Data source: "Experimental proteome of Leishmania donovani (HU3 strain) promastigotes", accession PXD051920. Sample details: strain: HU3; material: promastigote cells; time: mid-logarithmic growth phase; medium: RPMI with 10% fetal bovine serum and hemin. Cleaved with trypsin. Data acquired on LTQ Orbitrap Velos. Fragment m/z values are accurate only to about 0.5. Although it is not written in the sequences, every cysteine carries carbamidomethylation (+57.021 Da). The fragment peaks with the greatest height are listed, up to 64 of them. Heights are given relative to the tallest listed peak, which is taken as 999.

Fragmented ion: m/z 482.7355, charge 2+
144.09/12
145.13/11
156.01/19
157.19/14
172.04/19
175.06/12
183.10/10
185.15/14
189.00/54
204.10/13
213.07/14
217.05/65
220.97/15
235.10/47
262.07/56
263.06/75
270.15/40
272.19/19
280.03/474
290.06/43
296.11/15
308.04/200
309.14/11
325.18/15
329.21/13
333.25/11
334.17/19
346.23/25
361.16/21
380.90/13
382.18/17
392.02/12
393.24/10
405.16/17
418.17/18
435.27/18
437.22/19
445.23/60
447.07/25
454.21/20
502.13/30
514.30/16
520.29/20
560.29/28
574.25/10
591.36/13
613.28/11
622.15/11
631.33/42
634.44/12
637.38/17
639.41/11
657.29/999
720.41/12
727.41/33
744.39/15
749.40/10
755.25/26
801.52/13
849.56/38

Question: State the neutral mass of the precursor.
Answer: Computed: 963.456 Da. Method: (m/z − 1.00728) × 2.

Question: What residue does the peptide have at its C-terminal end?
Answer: Lysine, written K.

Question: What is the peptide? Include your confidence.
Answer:
1) CFPDVAAGK (very high, 99%)

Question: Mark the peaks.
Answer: 657.29 y7; 280.03 a2; 308.04 b2; 445.23 y5; 290.06 b2-H2O; 502.13 b4-H2O; 560.29 y6; 346.23 y4

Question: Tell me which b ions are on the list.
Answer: b2.

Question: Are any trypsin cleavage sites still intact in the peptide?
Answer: There are none.